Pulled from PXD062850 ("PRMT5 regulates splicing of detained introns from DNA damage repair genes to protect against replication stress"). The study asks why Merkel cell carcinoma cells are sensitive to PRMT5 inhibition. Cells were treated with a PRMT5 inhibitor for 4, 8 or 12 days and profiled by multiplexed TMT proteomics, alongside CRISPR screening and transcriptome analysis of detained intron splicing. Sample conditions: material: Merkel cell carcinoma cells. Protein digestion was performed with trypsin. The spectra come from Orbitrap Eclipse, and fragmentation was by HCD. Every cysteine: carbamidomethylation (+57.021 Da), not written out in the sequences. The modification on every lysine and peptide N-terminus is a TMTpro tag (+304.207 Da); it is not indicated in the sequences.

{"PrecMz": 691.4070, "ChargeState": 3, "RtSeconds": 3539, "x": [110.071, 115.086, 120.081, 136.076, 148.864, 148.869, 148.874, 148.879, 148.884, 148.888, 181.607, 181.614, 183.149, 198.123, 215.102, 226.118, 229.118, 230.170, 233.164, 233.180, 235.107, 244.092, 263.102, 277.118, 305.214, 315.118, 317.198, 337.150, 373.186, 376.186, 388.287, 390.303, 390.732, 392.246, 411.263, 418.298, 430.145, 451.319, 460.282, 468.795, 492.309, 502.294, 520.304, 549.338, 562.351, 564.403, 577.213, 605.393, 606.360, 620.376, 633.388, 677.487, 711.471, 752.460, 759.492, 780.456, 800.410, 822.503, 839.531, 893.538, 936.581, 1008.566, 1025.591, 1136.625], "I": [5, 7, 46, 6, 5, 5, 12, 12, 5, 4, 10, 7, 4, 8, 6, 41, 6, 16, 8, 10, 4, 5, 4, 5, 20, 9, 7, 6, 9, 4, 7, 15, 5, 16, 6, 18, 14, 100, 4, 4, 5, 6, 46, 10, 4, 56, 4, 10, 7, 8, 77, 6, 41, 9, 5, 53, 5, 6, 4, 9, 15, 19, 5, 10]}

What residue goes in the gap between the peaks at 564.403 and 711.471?
The match is phenylalanine (F): gap 147.068, residue mass 147.068.

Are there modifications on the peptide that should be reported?
The answer is no.

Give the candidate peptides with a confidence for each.
SQLFIDQPQFLK
How sure: 99%

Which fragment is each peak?
120.081 = immonium F | 198.123 = int QP-CO | 226.118 = int QP | 229.118 = int ID | 244.092 = int DQ | 305.214 = tag ion | 373.186 = int PQF | 376.186 = int FID | 392.246 = b1+ | 451.319 = y1+ | 460.282 = y5-NH3++ | 468.795 = y5++ | 492.309 = a2+ | 502.294 = b2-H2O+ | 520.304 = b2+ | 564.403 = y2+ | 605.393 = a3+ | 633.388 = b3+ | 711.471 = y3+ | 752.460 = a4+ | 780.456 = b4+ | 822.503 = y4-NH3+ | 839.531 = y4+ | 893.538 = b5+ | 936.581 = y5+ | 1008.566 = b6+ | 1136.625 = b7+

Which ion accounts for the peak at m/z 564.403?
m/z 564.403 is due to y2+, that is, the last 2 residues (LK), charge 1+.

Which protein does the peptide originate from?
Teneurin-3 (TENM3, Q9P273), residues 406 to 417.

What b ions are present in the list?
b1, b2, b3, b4, b5, b6 and b7.

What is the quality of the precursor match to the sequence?
A theoretical m/z of 691.4060 puts the error at +1.4 ppm.